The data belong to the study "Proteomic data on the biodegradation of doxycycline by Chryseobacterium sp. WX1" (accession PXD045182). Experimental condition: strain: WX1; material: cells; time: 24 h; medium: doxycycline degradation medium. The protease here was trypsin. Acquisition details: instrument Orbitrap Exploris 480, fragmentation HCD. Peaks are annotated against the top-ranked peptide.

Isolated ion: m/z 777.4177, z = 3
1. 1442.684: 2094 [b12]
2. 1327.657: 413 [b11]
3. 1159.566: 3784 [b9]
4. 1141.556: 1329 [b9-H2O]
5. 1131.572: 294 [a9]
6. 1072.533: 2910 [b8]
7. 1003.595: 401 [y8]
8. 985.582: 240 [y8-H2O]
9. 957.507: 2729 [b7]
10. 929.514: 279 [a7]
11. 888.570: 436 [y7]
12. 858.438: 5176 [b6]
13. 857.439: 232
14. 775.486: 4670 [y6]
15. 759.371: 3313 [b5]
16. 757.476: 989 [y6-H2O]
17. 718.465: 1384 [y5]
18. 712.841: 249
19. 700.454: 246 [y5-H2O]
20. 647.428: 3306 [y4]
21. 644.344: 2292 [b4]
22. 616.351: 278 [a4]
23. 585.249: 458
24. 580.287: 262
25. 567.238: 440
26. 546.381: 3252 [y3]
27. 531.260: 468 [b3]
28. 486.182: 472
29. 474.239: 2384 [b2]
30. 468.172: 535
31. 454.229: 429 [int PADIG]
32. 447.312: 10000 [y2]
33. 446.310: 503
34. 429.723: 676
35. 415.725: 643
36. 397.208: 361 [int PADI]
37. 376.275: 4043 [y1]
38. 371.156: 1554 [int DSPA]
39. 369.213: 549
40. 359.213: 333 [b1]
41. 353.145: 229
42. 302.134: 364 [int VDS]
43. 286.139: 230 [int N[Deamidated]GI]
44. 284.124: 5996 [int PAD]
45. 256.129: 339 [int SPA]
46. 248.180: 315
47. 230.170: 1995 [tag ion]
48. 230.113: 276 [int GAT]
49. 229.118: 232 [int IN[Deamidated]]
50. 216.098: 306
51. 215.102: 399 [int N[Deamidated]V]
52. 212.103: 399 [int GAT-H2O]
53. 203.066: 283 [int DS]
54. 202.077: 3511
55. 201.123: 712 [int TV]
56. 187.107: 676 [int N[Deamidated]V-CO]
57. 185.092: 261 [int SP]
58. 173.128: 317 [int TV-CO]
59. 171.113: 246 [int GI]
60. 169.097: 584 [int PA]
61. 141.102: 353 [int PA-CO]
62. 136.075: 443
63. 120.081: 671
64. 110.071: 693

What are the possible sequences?
  [TMT6plex]-EN[Deamidated]GIN[Deamidated]VVDSPADIGATVAK[TMT6plex] - 0.99